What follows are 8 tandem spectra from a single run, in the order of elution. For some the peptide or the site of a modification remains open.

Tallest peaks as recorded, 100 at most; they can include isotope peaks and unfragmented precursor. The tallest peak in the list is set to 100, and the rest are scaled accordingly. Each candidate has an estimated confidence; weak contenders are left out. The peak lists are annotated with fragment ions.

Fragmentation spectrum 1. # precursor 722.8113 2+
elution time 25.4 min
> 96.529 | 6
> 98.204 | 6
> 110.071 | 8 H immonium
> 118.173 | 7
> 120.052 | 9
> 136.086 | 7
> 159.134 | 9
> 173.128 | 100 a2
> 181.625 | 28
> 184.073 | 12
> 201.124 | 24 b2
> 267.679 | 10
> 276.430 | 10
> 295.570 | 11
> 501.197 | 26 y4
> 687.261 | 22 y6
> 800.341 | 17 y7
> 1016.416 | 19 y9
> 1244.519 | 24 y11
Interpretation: TVNNSEIDAHETD [0.90]
Theoretical neutral mass: 1443.6114 Da | Precursor error: -2.3 ppm | Intensity explained: 68% | Cleavage: one end was not made by the enzyme

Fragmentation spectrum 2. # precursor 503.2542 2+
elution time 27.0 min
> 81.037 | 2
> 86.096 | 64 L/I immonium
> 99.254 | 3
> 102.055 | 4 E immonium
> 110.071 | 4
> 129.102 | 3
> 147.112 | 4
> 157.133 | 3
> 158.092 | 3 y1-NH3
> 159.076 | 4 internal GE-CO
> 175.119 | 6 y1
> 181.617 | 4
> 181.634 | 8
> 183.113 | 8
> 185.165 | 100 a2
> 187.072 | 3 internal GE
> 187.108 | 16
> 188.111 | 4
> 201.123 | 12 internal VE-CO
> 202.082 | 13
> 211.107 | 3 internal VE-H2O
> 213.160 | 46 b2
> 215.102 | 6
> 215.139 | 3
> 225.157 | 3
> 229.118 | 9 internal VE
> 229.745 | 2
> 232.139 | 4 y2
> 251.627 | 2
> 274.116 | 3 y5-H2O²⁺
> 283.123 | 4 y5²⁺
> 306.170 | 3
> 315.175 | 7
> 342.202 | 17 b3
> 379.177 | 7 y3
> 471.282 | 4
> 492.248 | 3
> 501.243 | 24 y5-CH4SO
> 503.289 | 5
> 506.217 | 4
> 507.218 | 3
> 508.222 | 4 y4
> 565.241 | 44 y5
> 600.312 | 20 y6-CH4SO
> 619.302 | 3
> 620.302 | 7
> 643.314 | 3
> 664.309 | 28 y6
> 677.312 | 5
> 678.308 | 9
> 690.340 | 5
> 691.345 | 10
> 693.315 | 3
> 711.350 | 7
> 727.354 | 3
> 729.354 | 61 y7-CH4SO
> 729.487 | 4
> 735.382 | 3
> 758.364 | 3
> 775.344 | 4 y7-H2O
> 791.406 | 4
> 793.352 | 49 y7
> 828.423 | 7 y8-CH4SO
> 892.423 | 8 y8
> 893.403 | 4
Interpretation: LVEVGEM(+15.99)GR [0.99]
Theoretical neutral mass: 1004.4961 Da | Precursor error: -2.2 ppm | Intensity explained: 74% | Cleavage: one end was not made by the enzyme

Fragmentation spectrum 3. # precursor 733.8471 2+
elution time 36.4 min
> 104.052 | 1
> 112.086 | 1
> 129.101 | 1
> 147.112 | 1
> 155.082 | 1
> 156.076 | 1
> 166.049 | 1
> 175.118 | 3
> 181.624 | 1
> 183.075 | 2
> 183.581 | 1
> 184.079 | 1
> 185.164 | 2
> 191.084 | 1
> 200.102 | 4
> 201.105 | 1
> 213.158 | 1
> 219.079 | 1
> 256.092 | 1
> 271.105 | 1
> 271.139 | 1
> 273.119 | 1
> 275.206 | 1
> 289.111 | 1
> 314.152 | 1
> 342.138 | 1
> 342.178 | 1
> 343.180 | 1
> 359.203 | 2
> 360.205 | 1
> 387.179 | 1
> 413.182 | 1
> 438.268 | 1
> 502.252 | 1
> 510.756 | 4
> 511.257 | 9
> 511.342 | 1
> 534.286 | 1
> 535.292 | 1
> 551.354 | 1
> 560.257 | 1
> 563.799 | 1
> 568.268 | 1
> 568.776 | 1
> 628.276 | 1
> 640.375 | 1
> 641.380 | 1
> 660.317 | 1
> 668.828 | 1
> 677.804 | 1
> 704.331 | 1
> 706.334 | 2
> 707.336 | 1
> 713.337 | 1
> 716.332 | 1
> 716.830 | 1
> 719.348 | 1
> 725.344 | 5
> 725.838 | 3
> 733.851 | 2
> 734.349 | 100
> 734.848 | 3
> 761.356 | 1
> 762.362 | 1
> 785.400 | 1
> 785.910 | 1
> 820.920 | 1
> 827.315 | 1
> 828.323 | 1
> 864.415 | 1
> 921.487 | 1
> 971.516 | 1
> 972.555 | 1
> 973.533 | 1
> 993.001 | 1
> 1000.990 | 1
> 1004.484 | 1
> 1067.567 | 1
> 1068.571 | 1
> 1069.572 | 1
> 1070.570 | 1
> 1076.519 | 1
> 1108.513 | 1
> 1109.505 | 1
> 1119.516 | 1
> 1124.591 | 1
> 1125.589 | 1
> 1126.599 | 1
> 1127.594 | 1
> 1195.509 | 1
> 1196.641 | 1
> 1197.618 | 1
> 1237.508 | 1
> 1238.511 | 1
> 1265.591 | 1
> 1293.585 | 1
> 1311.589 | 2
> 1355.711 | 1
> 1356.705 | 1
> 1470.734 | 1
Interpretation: unidentified

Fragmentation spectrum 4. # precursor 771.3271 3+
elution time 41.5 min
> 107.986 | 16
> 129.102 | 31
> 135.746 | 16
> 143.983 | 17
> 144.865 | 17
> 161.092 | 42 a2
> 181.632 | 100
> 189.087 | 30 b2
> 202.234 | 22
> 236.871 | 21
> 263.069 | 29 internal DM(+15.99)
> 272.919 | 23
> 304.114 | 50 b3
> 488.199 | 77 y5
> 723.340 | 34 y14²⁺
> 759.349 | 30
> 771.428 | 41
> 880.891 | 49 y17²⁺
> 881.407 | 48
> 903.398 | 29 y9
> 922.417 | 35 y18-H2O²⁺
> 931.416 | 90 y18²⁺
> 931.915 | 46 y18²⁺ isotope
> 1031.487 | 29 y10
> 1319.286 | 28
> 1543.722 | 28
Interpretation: TSDM(+15.99)TDEAGDEIKEASKPDGAE [0.90]
Theoretical neutral mass: 2310.9645 Da | Precursor error: -2.2 ppm | Intensity explained: 55% | Cleavage: one end was not made by the enzyme

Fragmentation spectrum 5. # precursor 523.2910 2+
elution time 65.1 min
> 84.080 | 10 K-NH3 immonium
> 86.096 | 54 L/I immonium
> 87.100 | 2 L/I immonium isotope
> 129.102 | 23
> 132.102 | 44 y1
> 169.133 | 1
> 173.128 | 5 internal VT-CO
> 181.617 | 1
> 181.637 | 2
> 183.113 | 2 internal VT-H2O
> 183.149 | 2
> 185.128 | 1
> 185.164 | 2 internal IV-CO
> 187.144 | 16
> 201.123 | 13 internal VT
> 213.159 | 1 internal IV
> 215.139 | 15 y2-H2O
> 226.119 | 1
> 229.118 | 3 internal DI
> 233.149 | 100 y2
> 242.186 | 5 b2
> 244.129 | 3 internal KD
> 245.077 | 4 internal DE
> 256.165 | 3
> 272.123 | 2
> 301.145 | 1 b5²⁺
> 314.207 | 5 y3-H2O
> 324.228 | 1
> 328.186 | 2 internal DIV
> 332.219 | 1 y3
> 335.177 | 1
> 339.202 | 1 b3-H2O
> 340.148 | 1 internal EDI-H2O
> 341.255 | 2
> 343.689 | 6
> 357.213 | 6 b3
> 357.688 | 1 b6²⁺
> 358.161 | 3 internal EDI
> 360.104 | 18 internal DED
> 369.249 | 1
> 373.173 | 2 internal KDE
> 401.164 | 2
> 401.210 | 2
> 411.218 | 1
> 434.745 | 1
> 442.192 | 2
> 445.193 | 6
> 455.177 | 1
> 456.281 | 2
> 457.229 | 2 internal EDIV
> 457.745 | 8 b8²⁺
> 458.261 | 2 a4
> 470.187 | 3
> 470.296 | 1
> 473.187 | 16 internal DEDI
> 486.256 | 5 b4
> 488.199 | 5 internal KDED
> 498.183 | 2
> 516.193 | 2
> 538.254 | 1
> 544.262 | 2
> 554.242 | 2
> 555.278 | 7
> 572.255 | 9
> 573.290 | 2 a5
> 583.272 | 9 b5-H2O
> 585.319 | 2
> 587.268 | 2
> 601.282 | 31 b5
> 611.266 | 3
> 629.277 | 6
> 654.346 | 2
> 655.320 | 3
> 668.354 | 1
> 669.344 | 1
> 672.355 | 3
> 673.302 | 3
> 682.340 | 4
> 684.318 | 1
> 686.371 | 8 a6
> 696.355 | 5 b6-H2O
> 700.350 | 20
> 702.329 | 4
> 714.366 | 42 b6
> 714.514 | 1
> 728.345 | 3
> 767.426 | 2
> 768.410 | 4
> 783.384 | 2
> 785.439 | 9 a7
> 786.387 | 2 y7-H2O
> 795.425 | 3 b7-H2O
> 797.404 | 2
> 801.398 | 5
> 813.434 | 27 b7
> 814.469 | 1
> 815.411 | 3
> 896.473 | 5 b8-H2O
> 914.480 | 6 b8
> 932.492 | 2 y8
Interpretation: IKDEDIVTL [0.99]
Theoretical neutral mass: 1044.5703 Da | Precursor error: -2.7 ppm | Intensity explained: 72% | Cleavage: one end was not made by the enzyme

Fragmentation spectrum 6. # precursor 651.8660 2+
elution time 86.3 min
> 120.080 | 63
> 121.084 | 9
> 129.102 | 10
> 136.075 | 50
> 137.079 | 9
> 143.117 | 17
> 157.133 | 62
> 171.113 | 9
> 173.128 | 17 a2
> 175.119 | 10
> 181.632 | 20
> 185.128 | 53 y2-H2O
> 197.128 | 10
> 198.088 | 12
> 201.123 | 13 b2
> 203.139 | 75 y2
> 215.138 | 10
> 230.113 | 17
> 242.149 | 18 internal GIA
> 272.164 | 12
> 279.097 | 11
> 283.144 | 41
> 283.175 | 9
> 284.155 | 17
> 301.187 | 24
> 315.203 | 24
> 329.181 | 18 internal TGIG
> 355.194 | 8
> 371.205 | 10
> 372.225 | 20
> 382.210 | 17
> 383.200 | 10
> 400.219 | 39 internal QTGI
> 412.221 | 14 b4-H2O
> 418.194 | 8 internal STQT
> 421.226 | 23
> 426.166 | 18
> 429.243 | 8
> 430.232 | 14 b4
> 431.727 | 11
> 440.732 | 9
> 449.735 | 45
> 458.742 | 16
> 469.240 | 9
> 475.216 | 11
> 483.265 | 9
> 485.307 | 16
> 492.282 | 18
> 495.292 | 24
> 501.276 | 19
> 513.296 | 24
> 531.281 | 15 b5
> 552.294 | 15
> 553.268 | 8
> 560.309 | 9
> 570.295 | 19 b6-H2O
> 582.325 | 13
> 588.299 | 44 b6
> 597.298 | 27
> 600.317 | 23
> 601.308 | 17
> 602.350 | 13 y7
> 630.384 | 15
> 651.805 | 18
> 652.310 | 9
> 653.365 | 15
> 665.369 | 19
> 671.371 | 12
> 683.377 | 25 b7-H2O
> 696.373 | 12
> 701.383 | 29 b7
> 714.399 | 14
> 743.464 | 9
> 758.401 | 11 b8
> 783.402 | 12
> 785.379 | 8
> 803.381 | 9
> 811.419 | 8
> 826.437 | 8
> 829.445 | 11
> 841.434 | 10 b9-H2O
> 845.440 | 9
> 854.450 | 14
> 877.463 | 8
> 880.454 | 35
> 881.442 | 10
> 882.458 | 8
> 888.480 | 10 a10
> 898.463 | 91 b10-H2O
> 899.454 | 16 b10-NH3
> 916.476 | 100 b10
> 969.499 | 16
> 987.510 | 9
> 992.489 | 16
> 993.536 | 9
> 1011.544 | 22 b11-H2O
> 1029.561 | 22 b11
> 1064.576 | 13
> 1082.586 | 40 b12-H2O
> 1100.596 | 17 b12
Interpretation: ISTQTGIGTGIAIA [0.99]
Theoretical neutral mass: 1301.7191 Da | Precursor error: -1.3 ppm | Intensity explained: 38% | Cleavage: one end was not made by the enzyme

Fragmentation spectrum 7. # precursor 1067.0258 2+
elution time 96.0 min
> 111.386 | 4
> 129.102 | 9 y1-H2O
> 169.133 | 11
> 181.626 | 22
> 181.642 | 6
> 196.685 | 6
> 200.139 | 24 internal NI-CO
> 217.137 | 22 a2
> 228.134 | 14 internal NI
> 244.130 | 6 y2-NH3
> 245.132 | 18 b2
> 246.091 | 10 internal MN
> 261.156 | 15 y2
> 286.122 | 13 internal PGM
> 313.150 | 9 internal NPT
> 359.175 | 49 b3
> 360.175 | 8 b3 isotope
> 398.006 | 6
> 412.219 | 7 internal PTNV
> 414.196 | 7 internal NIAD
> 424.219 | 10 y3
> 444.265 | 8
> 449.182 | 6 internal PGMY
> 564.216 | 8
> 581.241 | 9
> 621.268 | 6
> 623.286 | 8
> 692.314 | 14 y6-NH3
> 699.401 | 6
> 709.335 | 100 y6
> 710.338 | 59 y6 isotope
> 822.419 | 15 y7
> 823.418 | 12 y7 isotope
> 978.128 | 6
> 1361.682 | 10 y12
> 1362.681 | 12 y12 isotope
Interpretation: LMNIADNPTNVQLPGMYNK [0.90]
Theoretical neutral mass: 2132.0394 Da | Precursor error: -1.1 ppm | Intensity explained: 81% | Cleavage: one end was not made by the enzyme

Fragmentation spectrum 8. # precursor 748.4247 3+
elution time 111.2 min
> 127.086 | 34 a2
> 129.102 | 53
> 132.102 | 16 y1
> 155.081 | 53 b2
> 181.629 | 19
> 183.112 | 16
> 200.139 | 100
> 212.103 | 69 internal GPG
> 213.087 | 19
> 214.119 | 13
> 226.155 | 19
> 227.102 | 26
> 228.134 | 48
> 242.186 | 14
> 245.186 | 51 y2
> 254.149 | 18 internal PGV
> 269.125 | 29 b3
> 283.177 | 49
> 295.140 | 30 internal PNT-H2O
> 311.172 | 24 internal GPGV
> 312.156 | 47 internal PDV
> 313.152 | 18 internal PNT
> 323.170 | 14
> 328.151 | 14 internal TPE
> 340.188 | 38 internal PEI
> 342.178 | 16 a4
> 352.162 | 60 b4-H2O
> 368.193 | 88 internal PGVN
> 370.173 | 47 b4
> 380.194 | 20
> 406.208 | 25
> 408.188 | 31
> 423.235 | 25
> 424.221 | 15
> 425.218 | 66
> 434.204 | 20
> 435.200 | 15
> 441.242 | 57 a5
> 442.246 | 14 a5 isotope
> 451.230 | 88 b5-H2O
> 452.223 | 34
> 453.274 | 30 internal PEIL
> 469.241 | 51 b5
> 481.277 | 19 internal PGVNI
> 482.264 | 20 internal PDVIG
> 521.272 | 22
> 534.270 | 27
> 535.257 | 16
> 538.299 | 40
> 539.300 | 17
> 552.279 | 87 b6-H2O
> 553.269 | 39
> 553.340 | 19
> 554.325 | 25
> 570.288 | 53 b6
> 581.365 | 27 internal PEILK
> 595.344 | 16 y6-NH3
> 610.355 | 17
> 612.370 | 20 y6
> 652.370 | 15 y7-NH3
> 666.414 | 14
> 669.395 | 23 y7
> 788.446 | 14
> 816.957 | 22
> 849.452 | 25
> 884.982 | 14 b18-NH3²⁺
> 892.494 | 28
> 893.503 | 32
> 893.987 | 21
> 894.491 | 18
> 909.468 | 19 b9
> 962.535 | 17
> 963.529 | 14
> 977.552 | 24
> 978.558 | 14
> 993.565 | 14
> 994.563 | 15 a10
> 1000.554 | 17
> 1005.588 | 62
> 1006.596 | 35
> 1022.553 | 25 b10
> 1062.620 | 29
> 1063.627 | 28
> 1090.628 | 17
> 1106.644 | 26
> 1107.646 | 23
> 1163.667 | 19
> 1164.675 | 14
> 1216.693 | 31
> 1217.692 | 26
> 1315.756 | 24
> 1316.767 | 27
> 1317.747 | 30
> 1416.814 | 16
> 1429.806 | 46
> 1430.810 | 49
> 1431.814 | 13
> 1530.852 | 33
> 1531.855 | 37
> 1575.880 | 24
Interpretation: GPNTVTPEILKPDVIGPGVNIL [0.99]
Theoretical neutral mass: 2242.2573 Da | Precursor error: -2.2 ppm | Intensity explained: 42% | Cleavage: one end was not made by the enzyme

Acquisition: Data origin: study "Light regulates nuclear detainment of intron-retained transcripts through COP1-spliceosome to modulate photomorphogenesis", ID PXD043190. Sample organism: Arabidopsis thaliana. Digestion protease: trypsin. Peptides were fragmented with HCD and the spectra were recorded on Orbitrap Fusion.